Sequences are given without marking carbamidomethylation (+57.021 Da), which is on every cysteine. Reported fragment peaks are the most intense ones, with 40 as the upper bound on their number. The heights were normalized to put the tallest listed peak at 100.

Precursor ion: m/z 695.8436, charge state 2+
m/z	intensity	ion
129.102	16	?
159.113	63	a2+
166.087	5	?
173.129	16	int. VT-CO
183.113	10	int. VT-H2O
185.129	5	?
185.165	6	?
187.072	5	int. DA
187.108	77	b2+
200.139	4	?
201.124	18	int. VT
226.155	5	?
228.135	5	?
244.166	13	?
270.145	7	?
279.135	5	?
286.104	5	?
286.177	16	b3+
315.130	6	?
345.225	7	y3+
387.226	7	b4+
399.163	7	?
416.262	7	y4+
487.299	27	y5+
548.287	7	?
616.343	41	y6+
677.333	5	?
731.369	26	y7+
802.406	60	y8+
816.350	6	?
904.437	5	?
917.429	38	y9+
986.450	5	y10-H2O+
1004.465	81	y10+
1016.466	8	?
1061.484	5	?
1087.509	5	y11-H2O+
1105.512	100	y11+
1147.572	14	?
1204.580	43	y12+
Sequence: SVVTSDADEAARVA
Probability correct: 0.99
Modifications: none; Calculated monoisotopic mass: 1389.6736 Da; Precursor mass error: -0.7 ppm; Share of listed intensity explained: 82%; Bond coverage: 10 of 13; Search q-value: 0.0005; Stretches of unproven order: S1-V2, R12-A14

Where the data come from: Sample species: Caenorhabditis elegans. Experimental condition: strain: syp-4::ha(ie29); gfp::cosa-1(meIs8); genotype: HA-tagged SYP-4, GFP-tagged COSA-1; material: meiotic nuclei from germline; time: young adult (48 hours after L1); medium: peptone-enriched nematode growth medium with E. coli OP50; treatment: bait: anti-HA antibody (SYP-4::HA); extract: anti-HA immunoprecipitation, in-gel digestion. Protease used: chymotrypsin.